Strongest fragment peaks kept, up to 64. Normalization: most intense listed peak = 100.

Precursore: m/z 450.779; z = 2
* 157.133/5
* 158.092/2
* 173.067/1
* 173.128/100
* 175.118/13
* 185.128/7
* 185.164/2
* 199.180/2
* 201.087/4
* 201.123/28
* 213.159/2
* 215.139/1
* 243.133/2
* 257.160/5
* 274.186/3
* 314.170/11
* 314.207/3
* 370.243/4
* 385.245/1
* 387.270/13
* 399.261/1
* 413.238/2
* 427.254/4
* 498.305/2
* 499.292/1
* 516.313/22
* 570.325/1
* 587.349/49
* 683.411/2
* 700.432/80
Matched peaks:
mz,ion
175.12,y1
274.19,y2
387.27,y3
516.31,y4
587.35,y5
700.43,y6
201.12,b2
314.21,b3
385.25,b4
158.09,y1-17
257.16,y2-17
370.24,y3-17
498.31,y4-18
570.33,y5-17
683.41,y6-17
173.13,a2
157.13,internal-LA-28
185.13,internal-LA
185.16,internal-LV-28
201.09,internal-AE
213.16,internal-LV
215.14,internal-EL-28
243.13,internal-EL
314.17,internal-LAE
413.24,internal-AELV
427.25,internal-ILAE
Rank 1: SILAELVR
Confidence: 99%
PTMs: none; Elemental formula: C40H73N11O12; Intensity explained: 99%; Bonds covered: 6 of 7; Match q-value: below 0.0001; Source protein: Large ribosomal subunit protein uL4 (rplD, Q9HWD6); Measured neutral mass: 899.543 Da; Order taken from the database: S1-I2

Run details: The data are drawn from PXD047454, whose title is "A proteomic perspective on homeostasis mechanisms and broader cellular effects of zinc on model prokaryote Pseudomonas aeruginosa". The material is from Pseudomonas aeruginosa PAO1. Experimental condition: material: cells; medium: M9 minimal medium; time: 16 h (mid-log phase). Protease: trypsin. Note that the instrument was Q Exactive.